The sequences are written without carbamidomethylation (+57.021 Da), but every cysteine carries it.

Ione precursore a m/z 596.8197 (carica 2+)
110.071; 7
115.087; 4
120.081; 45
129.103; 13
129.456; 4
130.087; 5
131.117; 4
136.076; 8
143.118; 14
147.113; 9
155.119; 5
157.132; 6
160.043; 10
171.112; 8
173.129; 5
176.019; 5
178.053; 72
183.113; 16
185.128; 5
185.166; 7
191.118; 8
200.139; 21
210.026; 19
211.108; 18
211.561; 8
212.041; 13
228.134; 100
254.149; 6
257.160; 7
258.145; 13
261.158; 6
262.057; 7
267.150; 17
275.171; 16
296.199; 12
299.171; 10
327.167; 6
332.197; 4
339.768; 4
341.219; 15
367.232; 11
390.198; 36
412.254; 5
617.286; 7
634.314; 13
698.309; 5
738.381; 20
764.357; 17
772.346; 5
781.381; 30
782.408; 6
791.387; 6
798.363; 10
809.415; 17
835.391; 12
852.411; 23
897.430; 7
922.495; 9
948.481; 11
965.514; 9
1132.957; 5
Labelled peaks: y1+ +K (147.113), y2+ +Q (275.171), y3+ +D (390.198), y5+ +SR[+0.9840] (634.314), y6+ +F (781.381), y7+ +A (852.411), y8+ +L (965.514), b2+ +LN (228.134), b3+ +L (341.219), b4+ +A (412.254), y1-H2O+ (129.103), y1-NH3+ (130.087), y2-H2O+ (257.160), y2-NH3+ (258.145), y5-NH3+ (617.286), y6-NH3+ (764.357), y7-NH3+ (835.391), y8-NH3+ (948.481), b2-NH3+ (211.108), a2+ (200.139), LA-CO internal (157.132), LA internal (185.128), NLA internal (299.171), LAF internal (332.197), immonium F (120.081)
Call: LNLAFSR[+0.9840]DQK
Confidence: 90%
PTMs: citrullination on R7; Chemical formula: C52H85N15O17; Calculated monoisotopic mass: 1191.6248 Da; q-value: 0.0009; Observed mass: 1191.625 Da

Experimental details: Peptides were generated by digestion with trypsin. Mass spectrometer Q Exactive, fragmentation HCD.